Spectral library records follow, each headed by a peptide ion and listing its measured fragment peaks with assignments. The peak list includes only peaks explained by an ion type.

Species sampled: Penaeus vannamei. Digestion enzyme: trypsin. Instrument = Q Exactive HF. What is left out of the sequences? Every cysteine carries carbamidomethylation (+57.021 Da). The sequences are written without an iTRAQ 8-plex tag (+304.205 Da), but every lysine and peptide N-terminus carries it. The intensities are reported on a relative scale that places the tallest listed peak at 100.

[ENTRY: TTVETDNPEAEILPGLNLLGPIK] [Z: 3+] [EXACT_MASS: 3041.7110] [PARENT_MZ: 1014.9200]
Ion m/z, Int., ion
268.164, 15.07, internal-LPG
298.141, 28.81, internal-PEA
382.210, 22.70, internal-PGLN
427.180, 33.72, internal-PEAE
451.315, 100.00, y1
495.292, 29.41, internal-PGLNL
606.372, 20.09, b3
608.375, 14.98, internal-PGLNLL
661.455, 39.14, y3
663.431, 26.02, y10++
718.473, 84.76, y4
735.420, 23.80, b4
831.557, 33.12, y5
951.490, 29.05, b6
1065.534, 98.38, b7
1291.629, 14.02, b9
1325.851, 49.71, y10
1491.714, 14.31, b11
Assignment confidence: probable, 90%